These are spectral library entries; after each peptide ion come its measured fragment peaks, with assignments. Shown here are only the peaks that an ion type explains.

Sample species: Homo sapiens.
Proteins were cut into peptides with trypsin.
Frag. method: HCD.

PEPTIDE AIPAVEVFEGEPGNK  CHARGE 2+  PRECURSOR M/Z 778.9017
102.055/0.04 imm(E)
120.081/0.05 imm(F)
129.102/0.13 y1-H2O+
141.102/0.30 internal-PA-CO
143.118/0.07 internal-AV-CO
147.113/0.08 y1+
157.133/0.26 a2+
169.097/0.81 internal-PA
171.113/0.06 internal-AV
185.128/0.09 b2+
199.108/0.05 internal-EP-CO
201.123/0.05 internal-VE-CO
227.102/0.05 internal-EP
229.118/0.08 internal-VE
244.129/0.04 y2-NH3+
261.155/0.07 y2+
268.165/0.40 internal-PAV
269.124/0.07 internal-PGN
277.118/0.04 internal-FE
282.181/0.05 b3+
284.124/0.12 internal-GEP
300.155/0.05 internal-AVE
328.186/0.04 internal-VEV
397.207/0.43 internal-PAVE
398.204/0.17 y4-NH3+
415.229/1.00 y4+
496.278/0.16 internal-PAVEV
544.273/0.04 y5+
601.293/0.23 y6+
643.343/0.06 internal-PAVEVF
686.841/0.17 y13++
687.339/0.19 y13++ M+1
730.337/0.16 y7+
877.403/0.43 y8+
976.472/0.22 y9+
1087.496/0.05 y10-H2O+
1105.513/0.29 y10+
1204.584/0.20 y11+
1275.612/0.08 y12+
1372.673/0.12 y13+
Match confidence: high

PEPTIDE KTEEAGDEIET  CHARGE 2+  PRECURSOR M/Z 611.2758
102.055/0.48 y1-H2O+
120.065/0.55 y1+
213.124/0.06 b2-NH3+
231.097/1.00 y2-H2O+
243.133/0.12 internal-EI
245.076/0.10 internal-DE
249.108/0.10 y2+
344.182/0.08 y3-H2O+
559.272/0.12 b5+
602.277/0.10 precursor-H2O++
713.311/0.07 b7-H2O+
731.314/0.19 b7+
842.350/0.18 b8-H2O+
843.335/0.06 b8-NH3+
860.361/1.00 b8+
955.431/0.13 b9-H2O+
973.445/0.67 b9+
1084.475/0.08 b10-H2O+
1102.484/0.19 b10+
Match confidence: high

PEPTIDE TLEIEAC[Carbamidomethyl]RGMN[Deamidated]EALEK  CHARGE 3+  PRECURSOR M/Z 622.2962
102.055/0.05 imm(E)
129.102/0.15 y1-H2O+
130.086/0.09 y1-NH3+
147.113/0.15 y1+
185.128/0.02 internal-AL
187.144/1.00 a2+
197.128/0.05 b2-H2O+
215.139/0.40 b2+
225.123/0.02 internal-LE-H2O
243.133/0.10 internal-LE
258.144/0.09 y2-H2O+
276.155/0.09 y2+
314.169/0.02 internal-IEA
326.170/0.02 b3-H2O+
344.181/0.11 b3+
389.239/0.04 y3+
460.276/0.05 y4+
589.322/0.09 y5+
604.779/0.02 y10++
640.291/0.10 y11++
695.803/0.03 y12-H2O++
704.340/0.04 y6+
704.813/0.18 y12++
761.354/0.28 y13++
816.871/0.09 y14-H2O++
825.875/0.51 y14++
882.411/0.03 y15++
892.405/0.02 y8+
Match confidence: high